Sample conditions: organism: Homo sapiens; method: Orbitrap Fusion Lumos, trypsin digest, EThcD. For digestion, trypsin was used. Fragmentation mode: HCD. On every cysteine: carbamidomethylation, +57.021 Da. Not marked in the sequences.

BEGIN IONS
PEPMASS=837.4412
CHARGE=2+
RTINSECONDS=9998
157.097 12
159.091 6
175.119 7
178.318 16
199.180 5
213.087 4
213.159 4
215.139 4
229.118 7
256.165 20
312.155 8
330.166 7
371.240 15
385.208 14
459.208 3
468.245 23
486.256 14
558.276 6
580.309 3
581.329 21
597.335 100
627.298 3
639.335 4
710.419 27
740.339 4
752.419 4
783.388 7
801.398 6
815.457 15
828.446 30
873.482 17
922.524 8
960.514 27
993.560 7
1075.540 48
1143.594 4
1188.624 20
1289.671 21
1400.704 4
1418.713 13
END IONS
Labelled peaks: 157.097: b1, 175.119: y1, 215.139: internal TL, 229.118: internal VE, 256.165: b2, 312.155: internal VET-H2O, 330.166: internal VET, 371.240: y3, 385.208: b3, 459.208: internal ETLD, 468.245: b4-H2O, 486.256: b4, 580.309: y5-NH3, 581.329: b5-H2O, 597.335: y5, 710.419: y6, 783.388: b7-H2O, 801.398: b7, 873.482: y7, 960.514: y8, 1075.540: y9, 1188.624: y10, 1289.671: y11, 1400.704: b12, 1418.713: y12
Candidates, best first:
1. [+43.0058]-LVETLDSYIPEPVR [highly likely]
Modified residues: carbamylation on the N-terminus
Chemical formula: C75H120N18O25
Intensity explained: 79%
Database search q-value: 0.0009
Neutral mass: 1672.868 Da
Stretches of unproven order: P10-E11